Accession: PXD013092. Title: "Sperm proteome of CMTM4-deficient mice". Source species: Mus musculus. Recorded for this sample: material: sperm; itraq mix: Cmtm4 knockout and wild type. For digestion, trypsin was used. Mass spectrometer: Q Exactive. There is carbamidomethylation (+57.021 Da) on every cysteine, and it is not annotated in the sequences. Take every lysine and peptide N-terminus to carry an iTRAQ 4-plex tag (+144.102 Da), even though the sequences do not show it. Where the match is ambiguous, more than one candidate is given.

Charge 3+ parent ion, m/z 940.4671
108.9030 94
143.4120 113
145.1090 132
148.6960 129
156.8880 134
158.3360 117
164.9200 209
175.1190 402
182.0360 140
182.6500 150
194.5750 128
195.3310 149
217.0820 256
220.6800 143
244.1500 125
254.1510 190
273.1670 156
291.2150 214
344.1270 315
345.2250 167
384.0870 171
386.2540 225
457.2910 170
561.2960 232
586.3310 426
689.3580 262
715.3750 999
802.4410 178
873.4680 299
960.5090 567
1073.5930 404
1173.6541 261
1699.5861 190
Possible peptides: {"QLAEEPMDTDQGSTVLSAIQSEVAR": "99%"}
Elemental formula: C114[13C]3H195N32[15N]O45S | Precursor error: +0.6 ppm | Explained intensity: 66% | Bonds covered: 13 of 24 | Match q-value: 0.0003 | From protein: Isoform 2 of Ubiquitin carboxyl-terminal hydrolase isozyme L5 (Uchl5, Q9WUP7-2) | Protein's organism: Mus musculus | Stretches of unproven order: P6-V15, S21-E22, V23-A24
Explained peaks: {"175.1190": "y1", "345.2250": "y3", "561.2960": "y5", "689.3580": "y6", "802.4410": "y7", "873.4680": "y8", "960.5090": "y9", "1073.5930": "y10", "273.1670": "b1", "386.2540": "b2", "457.2910": "b3", "586.3310": "b4", "715.3750": "b5", "217.0820": "int DT", "344.1270": "int PMD", "145.1090": "tag ion"}